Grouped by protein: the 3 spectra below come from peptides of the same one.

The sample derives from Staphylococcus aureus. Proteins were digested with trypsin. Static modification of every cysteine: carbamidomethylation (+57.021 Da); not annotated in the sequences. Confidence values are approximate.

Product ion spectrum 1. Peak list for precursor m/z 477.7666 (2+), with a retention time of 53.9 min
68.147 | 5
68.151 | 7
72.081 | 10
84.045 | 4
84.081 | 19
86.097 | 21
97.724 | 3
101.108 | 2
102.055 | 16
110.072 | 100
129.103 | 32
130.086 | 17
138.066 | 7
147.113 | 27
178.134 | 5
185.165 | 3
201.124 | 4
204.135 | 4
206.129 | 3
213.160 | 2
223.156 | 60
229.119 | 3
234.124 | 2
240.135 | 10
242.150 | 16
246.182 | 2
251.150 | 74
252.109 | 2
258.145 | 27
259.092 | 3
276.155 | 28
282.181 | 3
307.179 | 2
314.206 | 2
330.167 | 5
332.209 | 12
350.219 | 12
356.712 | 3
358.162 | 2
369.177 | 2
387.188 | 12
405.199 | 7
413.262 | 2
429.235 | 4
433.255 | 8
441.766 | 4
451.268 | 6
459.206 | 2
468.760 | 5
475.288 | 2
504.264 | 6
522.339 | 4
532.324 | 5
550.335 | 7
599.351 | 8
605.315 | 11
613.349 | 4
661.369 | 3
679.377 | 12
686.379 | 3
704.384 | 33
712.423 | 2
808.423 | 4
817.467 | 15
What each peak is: 72.08 imm. V, 84.05 imm. E-H2O, 84.08 imm. K-NH3, 86.10 imm. L/I, 101.11 imm. K, 102.06 imm. E, 110.07 imm. H, 129.10 y(1)-H2O+, 130.09 y(1)-NH3+, 147.11 y(1)+, 185.17 internal LV-CO, 201.12 internal VT, 213.16 internal LV, 223.16 a(2)+, 229.12 internal VE, 251.15 b(2)+, 258.15 y(2)-H2O+, 259.09 internal EE, 276.16 y(2)+, 314.21 internal LVT, 330.17 internal TVE, 332.21 b(3)-H2O+, 350.22 b(3)+, 358.16 internal VEE, 387.19 y(3)-H2O+, 405.20 y(3)+, 429.24 internal VTVE, 433.26 b(4)-H2O+, 451.27 b(4)+, 459.21 internal TVEE, 468.76 precursor-H2O++, 504.26 y(4)+, 522.34 a(5)+, 532.32 b(5)-H2O+, 550.34 b(5)+, 605.32 y(5)+, 661.37 b(6)-H2O+, 679.38 b(6)+, 686.38 y(6)-H2O+, 704.38 y(6)+, 808.42 b(7)+, 817.47 y(7)+
Candidate: HLVTVEEK [high, 99%]

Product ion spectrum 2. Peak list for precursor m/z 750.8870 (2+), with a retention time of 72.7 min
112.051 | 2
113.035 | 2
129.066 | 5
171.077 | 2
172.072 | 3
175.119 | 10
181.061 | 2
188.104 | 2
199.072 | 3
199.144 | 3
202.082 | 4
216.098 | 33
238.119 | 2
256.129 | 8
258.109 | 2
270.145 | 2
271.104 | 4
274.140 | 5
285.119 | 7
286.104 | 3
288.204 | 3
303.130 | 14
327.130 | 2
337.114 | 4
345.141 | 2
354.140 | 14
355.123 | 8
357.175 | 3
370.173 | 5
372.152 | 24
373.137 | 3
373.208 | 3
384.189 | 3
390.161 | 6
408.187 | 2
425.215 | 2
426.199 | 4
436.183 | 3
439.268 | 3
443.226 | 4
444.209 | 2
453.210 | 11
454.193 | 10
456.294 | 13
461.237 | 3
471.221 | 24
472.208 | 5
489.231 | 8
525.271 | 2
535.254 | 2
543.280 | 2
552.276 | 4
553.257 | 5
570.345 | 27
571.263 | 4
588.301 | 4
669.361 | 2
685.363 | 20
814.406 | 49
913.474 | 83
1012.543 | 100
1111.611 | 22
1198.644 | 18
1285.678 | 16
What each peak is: 175.12 y(1)+, 188.10 a(2)+, 199.07 b(2)-NH3+, 199.14 internal VV, 202.08 internal NS, 216.10 b(2)+, 256.13 internal SSV-H2O, 274.14 internal SSV, 285.12 b(3)-H2O+, 286.10 b(3)-NH3+, 288.20 y(2)+, 303.13 b(3)+, 327.13 internal DNP, 372.15 b(4)-H2O+, 373.14 b(4)-NH3+, 373.21 internal SSVV, 390.16 b(4)+, 439.27 y(4)-NH3+, 456.29 y(4)+, 461.24 a(5)+, 471.22 b(5)-H2O+, 472.21 b(5)-NH3+, 489.23 b(5)+, 588.30 b(6)+, 669.36 b(7)-H2O+, 685.36 y(6)+, 814.41 y(7)+, 913.47 y(8)+, 1012.54 y(9)+, 1111.61 y(10)+, 1198.64 y(11)+, 1285.68 y(12)+
Candidate: TNSSVVVEDNPAIR [high, 99%]

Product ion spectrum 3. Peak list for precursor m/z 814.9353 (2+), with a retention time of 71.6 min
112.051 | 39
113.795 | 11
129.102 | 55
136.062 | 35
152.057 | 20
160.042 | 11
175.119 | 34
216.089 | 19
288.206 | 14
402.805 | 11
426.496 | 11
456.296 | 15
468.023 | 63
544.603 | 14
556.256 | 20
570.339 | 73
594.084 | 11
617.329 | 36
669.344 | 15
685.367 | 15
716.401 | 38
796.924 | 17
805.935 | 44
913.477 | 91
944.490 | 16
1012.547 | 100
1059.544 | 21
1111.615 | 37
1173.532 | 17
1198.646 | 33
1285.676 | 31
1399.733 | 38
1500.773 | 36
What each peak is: 175.12 y(1)+, 288.21 y(2)+, 456.30 y(4)+, 570.34 y(5)+, 617.33 b(6)+, 685.37 y(6)+, 716.40 b(7)+, 805.94 precursor-H2O++, 913.48 y(8)+, 1012.55 y(9)+, 1059.54 b(10)+, 1111.62 y(10)+, 1198.65 y(11)+, 1285.68 y(12)+, 1399.73 y(13)+, 1500.77 y(14)+
Candidate: KTNSSVVVEDNPAIR [high, 99%]

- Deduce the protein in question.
  Large ribosomal subunit protein uL30 (rpmD, P0A0F9).

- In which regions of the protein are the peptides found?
  KTNSSVVVEDNPAIR (30-44), TNSSVVVEDNPAIR (31-44), HLVTVEEK (52-59).

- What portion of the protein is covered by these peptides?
  The protein has 59 residues and they cover 23 of them (39%).